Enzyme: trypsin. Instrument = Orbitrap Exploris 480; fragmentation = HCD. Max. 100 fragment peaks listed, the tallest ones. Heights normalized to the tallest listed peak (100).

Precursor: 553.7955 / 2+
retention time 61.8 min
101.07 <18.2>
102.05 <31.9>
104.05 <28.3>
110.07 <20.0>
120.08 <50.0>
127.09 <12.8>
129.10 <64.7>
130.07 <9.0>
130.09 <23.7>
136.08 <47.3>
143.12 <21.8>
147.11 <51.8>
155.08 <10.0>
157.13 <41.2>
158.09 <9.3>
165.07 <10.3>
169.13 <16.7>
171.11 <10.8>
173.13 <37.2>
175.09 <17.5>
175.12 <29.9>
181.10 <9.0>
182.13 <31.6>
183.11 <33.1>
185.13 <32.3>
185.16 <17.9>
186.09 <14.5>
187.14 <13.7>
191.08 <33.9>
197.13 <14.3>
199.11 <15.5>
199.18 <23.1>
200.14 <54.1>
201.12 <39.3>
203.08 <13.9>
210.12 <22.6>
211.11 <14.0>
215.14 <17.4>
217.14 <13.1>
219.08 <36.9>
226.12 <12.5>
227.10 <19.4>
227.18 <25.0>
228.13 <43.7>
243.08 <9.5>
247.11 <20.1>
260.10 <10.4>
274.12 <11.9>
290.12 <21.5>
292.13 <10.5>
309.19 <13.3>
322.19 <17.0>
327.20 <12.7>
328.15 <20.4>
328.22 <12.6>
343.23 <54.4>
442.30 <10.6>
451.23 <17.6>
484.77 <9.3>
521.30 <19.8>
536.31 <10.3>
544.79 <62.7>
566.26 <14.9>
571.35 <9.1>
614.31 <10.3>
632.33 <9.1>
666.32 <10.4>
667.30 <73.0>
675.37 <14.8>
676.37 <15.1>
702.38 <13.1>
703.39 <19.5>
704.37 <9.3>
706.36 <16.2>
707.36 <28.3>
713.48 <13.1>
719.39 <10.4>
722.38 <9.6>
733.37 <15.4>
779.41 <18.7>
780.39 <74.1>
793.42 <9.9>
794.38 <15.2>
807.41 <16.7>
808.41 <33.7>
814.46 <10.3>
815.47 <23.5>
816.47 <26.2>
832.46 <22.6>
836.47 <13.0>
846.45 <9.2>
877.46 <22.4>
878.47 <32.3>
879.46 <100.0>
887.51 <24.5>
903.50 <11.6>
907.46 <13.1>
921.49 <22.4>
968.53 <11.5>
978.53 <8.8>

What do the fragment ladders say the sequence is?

The precursor sits at m/z 553.7955 with charge 2+, so the neutral mass is 1105.576 Da.

y series, reading in from the C-terminus, initial value water plus a proton (19.018):
y1 175.12: +156.10 = R
y2 322.19: +147.07 = F
y3 451.23: +129.04 = E
y4 566.26: +115.03 = D
y5 667.30: +101.04 = T
y6 780.39: +113.09 = L/I
y7 879.46: +99.07 = V
y8 978.53: +99.07 = V
Gap from the last y ion to MH+: 128.05 = Q

The b series is read from the N-terminus and starts from a proton (1.007):
b2 228.13: +227.12 = perhaps A + R, or L/I + N, or Q + V (order unknown)
b3 327.20: +99.07 = V

The assignment is QVVITDEFR, and calculation gives its mass as 1105.577 Da. Note that the steps do not separate L from I.

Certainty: very strong, 99%
Peak annotations:
879.46	y(7)
780.39	y(6)
667.30	y(5)
544.79	precursor-H2O 2+
200.14	a(2)
120.08	imm. F
228.13	b(2)
102.05	imm. E
175.12	y(1)
210.12	b(2)-H2O
101.07	a(1)
451.23	y(3)
322.19	y(2)
566.26	y(4)
211.11	b(2)-NH3
309.19	b(3)-H2O
327.20	b(3)
158.09	y(1)-NH3
978.53	y(8)
Likely interfering peptide: M(ox)AALMEVPVK, 2+, precursor 552.79. Ions: y(1) 147.11, b(2) 219.08, b(3) 290.12, y(3) 343.23, y(4) 442.30, y(5) 571.35, y(6) 702.38, y(7) 815.47